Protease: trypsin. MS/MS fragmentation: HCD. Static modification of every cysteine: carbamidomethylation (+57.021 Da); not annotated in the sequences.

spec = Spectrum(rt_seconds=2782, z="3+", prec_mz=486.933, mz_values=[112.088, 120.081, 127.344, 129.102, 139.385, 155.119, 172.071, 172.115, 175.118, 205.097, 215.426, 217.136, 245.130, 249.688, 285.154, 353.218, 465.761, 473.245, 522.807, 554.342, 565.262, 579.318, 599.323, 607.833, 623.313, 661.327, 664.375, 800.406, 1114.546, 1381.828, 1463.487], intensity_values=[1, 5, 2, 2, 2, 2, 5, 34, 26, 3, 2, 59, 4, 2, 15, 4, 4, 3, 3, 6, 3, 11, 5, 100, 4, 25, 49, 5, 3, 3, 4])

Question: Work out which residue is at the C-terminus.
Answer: Arginine, i.e. R.

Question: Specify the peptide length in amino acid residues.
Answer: The peptide has 12 residues.

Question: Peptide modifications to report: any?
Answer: Modifications to report: none.

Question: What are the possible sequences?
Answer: MLGNLLRPPYER
How sure: very high, 99%

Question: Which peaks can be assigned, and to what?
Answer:
m/z 175.118: y1
m/z 661.327: y5
m/z 465.761: y7^2
m/z 579.318: y9^2
m/z 607.833: y10^2
m/z 664.375: y11^2
m/z 245.130: b2
m/z 800.406: y6-NH3
m/z 599.323: y10-NH3^2
m/z 217.136: a2
m/z 172.071: int(GN)
m/z 285.154: int(LGN)

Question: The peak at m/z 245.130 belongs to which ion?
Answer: The annotation at m/z 245.130 is b2, which stands for the first 2 residues (ML), charge 1+.